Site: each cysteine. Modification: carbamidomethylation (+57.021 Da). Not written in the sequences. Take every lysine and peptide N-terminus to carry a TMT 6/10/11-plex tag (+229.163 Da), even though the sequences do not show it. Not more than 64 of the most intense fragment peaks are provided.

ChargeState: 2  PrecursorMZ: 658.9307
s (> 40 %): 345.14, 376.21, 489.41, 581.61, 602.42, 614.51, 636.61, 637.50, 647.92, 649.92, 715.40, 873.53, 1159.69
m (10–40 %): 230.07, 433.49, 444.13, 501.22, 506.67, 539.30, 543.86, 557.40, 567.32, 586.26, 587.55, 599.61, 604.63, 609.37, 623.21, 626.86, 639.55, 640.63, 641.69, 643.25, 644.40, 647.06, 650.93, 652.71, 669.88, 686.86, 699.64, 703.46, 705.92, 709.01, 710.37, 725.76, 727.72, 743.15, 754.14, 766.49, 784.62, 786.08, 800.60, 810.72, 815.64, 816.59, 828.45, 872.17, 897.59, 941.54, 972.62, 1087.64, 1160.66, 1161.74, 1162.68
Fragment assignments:
* 376.21 = y1
* 489.41 = y2
* 602.42 = y3
* 703.46 = y4
* 816.59 = y5
* 873.53 = y6
* 972.62 = y7
* 345.14 = b1
* 444.13 = b2
* 501.22 = b3
* 715.40 = b5
* 828.45 = b6
* 941.54 = b7
* 649.92 = p-H2O 2+
Suggested sequence: DVGLTILK
Assignment confidence: almost certain, 99%
Modifications: only the fixed ones
Chemical formula: C55[13C]8H111N11[15N]2O16
Monoisotopic mass: 1315.8481 Da
Precursor mass error: -0.9 ppm
Matched intensity: 31%
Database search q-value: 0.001
Residues whose order the peaks leave open: none

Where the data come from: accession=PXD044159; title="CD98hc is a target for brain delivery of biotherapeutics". The sample is from Homo sapiens. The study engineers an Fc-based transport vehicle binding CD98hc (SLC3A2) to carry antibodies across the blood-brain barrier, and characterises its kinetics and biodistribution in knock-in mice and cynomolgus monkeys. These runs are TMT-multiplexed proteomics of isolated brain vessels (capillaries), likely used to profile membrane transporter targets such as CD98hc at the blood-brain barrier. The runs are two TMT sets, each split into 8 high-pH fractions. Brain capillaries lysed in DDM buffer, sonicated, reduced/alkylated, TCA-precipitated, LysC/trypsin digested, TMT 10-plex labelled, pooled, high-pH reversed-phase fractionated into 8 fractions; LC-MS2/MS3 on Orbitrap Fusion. Peptides were generated by digestion with trypsin. Acquisition details: instrument Orbitrap Fusion, fragmentation CID. Fragment m/z values are accurate only to about 0.5.